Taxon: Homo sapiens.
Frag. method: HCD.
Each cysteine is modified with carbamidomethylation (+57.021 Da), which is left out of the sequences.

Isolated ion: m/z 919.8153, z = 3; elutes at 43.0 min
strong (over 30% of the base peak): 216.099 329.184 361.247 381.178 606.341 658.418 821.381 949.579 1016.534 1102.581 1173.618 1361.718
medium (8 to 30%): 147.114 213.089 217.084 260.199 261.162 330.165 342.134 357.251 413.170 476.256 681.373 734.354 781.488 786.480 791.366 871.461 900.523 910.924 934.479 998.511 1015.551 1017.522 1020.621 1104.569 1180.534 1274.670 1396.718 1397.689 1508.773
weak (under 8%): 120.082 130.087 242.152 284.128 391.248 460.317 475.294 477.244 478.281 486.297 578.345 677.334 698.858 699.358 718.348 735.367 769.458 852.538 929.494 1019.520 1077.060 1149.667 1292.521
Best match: LQVHQPPESPPADPDEAPAPVVEPLK
Reliability: confident, 99%
Chemical formula: C124H193N31O40
Calculated monoisotopic mass: 2756.4021 Da
Precursor error: +8.0 ppm
Intensity explained: 37%
Precursor neutral mass: 2756.424 Da
Residues whose order the peaks leave open: L1-Q2, V3-H4, P6-E8, P10-D13, P14-D15, P18-A19, P20-V22
Matched peaks: y1-NH3 = 130.09, y1 = 147.11, b2 = 242.15, y2 = 260.20, int(PAD) = 284.13, int(PDE) = 342.13, y3 = 357.25, int(PPAD) = 381.18, y7^2 = 391.25, int(PDEA) = 413.17, y9^2 = 475.29, b4 = 478.28, y4 = 486.30, a5 = 578.35, b5 = 606.34, y13^2 = 681.37, b13^2 = 698.86, b13^2+i = 699.36, y7 = 781.49, y17^2 = 871.46, b8 = 929.49, y9 = 949.58, b9-H2O = 998.51, b9 = 1016.53, y20-NH3^2 = 1019.52, y10 = 1020.62, y11 = 1149.67